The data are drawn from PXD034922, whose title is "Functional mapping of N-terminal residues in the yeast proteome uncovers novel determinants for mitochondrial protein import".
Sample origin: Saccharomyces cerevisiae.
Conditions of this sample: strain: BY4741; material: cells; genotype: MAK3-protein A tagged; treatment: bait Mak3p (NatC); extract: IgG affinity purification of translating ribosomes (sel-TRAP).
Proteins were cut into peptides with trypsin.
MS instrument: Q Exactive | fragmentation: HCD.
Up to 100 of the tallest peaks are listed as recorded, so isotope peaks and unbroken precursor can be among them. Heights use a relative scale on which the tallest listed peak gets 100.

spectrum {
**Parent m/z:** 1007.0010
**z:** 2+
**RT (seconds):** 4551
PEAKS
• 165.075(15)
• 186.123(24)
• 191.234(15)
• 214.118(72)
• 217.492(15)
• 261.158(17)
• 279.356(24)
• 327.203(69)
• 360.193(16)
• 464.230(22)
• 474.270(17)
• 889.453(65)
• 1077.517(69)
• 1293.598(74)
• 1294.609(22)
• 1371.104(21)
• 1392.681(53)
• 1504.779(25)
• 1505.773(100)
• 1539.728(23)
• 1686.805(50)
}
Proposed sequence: NVIFFVTDGMGPASLSMAR
Estimated confidence: fairly confident
Elemental formula: C89H141N23O26S2
Intensity explained: 71%
Cleavages seen: 8 of 18
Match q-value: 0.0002
Protein: Repressible alkaline phosphatase (PHO8, P11491)
Species: Saccharomyces cerevisiae
Residues the ladder does not order: N1-V2, T7-D8, G9-M10, G11-L15, S16-R19
Assigned peaks:
186.123	a2+
214.118	b2+
261.158	IF internal
327.203	b3+
464.230	y4+
474.270	b4+
889.453	y9+
1077.517	y11+
1293.598	y13+
1294.609	y13+ isotope
1392.681	y14+
1539.728	y15+
1686.805	y16+